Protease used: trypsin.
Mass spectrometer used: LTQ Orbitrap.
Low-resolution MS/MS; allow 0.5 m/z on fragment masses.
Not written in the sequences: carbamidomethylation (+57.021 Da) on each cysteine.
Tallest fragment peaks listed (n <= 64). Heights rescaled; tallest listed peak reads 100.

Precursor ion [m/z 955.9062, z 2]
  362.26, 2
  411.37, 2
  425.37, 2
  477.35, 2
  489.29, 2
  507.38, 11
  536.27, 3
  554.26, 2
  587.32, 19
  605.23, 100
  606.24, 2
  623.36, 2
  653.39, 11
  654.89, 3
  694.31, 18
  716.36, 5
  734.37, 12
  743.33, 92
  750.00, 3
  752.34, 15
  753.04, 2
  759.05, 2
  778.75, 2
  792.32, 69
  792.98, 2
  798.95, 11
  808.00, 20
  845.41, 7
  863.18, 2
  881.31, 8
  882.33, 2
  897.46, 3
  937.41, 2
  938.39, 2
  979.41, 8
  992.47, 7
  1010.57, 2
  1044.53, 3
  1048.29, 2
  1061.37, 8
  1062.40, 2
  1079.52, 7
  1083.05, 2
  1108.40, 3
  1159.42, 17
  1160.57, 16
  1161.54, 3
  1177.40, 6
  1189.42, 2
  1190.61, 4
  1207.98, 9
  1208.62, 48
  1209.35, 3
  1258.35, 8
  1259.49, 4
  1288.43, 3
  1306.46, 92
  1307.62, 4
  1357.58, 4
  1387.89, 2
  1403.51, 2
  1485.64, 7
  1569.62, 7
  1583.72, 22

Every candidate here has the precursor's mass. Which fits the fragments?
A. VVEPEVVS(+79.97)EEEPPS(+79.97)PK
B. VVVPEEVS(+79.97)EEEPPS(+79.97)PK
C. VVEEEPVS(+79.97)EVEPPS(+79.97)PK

It's A: VVEPEVVS(+79.97)EEEPPS(+79.97)PK. Matched fragment ions of the b and y series: 19 for A, 16 for B and 8 for C.

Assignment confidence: 0.99
Assigned peaks:
y5 605.23
y7 863.18
y8 992.47
y9 1159.42
y10 1258.35
y11 1357.58
y13 1583.72
y13^2+ 792.32
b4 425.37
b5 554.26
b6 653.39
b7 752.34
b9 1048.29
b10 1177.40
b11 1306.46
b12 1403.51
y5-H3PO4 507.38
y5-H2O 587.32
y6-H2O 716.36
y7-H2O 845.41
y9-H3PO4 1061.37
y13-H3PO4 1485.64
y13-H3PO4^2+ 743.33
y14-H3PO4^2+ 808.00
y15-H2O^2+ 897.46
b5-H2O 536.27
b10-H3PO4 1079.52
b11-H3PO4 1208.62
b11-H2O 1288.43
b14-H3PO4 1569.62
y6 or b7-H2O 734.37
y5 isotope 606.24
y9-H3PO4 isotope 1062.40
b11 isotope 1307.62